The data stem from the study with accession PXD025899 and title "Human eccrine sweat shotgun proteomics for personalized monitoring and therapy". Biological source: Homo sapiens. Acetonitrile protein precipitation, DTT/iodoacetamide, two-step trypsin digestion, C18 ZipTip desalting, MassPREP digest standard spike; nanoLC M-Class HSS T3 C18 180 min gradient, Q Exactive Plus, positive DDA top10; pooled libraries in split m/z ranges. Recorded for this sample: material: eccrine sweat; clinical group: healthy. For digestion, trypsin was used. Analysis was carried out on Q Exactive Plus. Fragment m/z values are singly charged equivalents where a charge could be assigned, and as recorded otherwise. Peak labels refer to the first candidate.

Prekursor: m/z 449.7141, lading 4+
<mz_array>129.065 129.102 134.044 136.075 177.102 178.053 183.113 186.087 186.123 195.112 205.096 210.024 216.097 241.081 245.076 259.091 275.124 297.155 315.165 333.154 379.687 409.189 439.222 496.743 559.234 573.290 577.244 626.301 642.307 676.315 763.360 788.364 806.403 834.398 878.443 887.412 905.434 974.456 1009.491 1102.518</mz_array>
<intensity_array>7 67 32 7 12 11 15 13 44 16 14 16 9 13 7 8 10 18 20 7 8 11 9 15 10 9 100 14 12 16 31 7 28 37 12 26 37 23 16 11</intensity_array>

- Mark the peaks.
  134.044 y1, 177.102 a2, 186.087 int. GQ, 186.123 int. GK, 205.096 b2, 216.097 int. SQ, 241.081 int. EE-H2O, 245.076 y2-H2O, 259.091 int. EE, 275.124 int. HH, 297.155 int. SQV-H2O, 315.165 int. SQV, 333.154 b3, 409.189 b8-NH3(2+), 559.234 y5-H2O, 577.244 y5, 626.301 b6, 676.315 y6, 763.360 b7, 806.403 a8, 834.398 b8, 905.434 b9, 974.456 b10-H2O, 1102.518 b11-H2O

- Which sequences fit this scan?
  FGQGVHHAASQVGKEED
Match probability: 0.99